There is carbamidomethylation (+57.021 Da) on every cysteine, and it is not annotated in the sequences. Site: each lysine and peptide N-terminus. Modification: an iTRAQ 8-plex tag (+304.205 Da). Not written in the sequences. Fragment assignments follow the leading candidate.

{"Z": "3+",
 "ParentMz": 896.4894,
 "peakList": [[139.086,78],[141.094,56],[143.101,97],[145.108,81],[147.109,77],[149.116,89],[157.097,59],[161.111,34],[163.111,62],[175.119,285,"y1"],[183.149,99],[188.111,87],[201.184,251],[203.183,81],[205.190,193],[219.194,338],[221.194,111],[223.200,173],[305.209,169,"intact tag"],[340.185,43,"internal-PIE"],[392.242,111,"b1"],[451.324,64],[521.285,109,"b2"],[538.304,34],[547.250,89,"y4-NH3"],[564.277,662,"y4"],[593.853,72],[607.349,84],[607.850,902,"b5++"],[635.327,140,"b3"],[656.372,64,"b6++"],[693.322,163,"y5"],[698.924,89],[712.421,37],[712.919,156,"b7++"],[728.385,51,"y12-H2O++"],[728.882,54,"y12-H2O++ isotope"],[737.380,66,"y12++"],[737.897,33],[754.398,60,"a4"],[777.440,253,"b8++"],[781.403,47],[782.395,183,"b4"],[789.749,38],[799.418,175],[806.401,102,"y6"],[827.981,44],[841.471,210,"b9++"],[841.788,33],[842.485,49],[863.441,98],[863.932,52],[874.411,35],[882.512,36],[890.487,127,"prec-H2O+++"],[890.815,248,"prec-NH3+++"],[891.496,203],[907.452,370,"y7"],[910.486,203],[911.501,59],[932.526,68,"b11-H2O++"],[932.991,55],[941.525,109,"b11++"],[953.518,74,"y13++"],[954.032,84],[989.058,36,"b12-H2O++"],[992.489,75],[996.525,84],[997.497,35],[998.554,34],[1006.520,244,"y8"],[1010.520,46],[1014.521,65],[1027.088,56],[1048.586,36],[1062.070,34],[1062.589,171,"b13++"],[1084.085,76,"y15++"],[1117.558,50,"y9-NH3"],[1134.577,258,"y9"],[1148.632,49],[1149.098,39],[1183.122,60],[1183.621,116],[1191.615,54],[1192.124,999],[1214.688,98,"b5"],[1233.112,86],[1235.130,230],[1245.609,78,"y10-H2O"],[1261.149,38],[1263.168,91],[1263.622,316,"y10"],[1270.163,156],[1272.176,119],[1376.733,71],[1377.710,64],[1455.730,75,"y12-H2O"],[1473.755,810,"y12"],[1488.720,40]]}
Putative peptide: SENFKPIEQVTLEPYER
Est. probability: 99%
Theoretical neutral mass: 2686.4428 Da
Mass error: +1.3 ppm
Intensity explained: 53%
Backbone bonds with an ion: 14 of 16
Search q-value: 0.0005
Source protein: rRNA 2'-O-methyltransferase fibrillarin (PHATRDRAFT_48920, B7G8V5)
Measured neutral mass: 2686.446 Da
Residues the ladder does not order: P14-E16

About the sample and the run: This one is from Phaeodactylum tricornutum. Digested with trypsin. Recorded on LTQ Orbitrap Velos.